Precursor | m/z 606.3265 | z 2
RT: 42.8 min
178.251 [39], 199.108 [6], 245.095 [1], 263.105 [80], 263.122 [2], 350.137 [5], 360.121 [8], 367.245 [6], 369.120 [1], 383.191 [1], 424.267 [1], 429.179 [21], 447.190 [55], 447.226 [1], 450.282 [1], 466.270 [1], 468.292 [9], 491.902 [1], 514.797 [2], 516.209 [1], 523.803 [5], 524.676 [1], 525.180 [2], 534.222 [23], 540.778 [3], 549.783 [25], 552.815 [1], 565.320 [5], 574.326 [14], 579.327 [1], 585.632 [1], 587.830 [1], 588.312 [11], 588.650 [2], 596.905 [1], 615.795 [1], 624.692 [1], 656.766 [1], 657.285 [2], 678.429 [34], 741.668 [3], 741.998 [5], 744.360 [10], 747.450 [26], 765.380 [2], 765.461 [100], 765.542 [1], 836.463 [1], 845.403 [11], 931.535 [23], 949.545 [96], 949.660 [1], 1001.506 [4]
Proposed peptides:
1) IPRTPLSPSPM[Oxidation] (99%)
Modified residues: oxidation on M11
Chemical formula: C53H90N14O16S
Monoisotopic mass: 1210.6380 Da
Share of listed intensity explained: 85%
Cleavages seen: 9 of 10
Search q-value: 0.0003
Residues the ladder does not order: P5-L6
Peak identities:
178.251 [39] "none", 199.108 [6] "y2-CH4SO", 245.095 [1] "y2-H2O", 263.105 [80] "y2", 263.122 [2] "none", 350.137 [5] "y3", 360.121 [8] "none", 367.245 [6] "b3", 369.120 [1] "none", 383.191 [1] "y4-CH4SO", 424.267 [1] "none", 429.179 [21] "y4-H2O", 447.190 [55] "y4", 447.226 [1] "none", 450.282 [1] "b4-H2O", 466.270 [1] "b9-H2O^2", 468.292 [9] "b4", 491.902 [1] "none", 514.797 [2] "b10-H2O^2", 516.209 [1] "y5-H2O", 523.803 [5] "b10^2", 524.676 [1] "none", 525.180 [2] "none", 534.222 [23] "y5", 540.778 [3] "y10-H2O^2", 549.783 [25] "y10^2", 552.815 [1] "none", 565.320 [5] "none", 574.326 [14] "precursor-CH4SO^2", 579.327 [1] "none", 585.632 [1] "none", 587.830 [1] "none", 588.312 [11] "none", 588.650 [2] "none", 596.905 [1] "none", 615.795 [1] "none", 624.692 [1] "none", 656.766 [1] "none", 657.285 [2] "none", 678.429 [34] "b6", 741.668 [3] "none", 741.998 [5] "none", 744.360 [10] "y7", 747.450 [26] "b7-H2O", 765.380 [2] "none", 765.461 [100] "b7", 765.542 [1] "none", 836.463 [1] "none", 845.403 [11] "y8", 931.535 [23] "b9-H2O", 949.545 [96] "b9", 949.660 [1] "none", 1001.506 [4] "y9"

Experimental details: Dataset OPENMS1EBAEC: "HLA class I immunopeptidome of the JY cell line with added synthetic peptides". Taxon: Homo sapiens. Conditions of this sample: strain: JY cell line. The workflow contained no protease digestion step. The method of fragmentation was CID.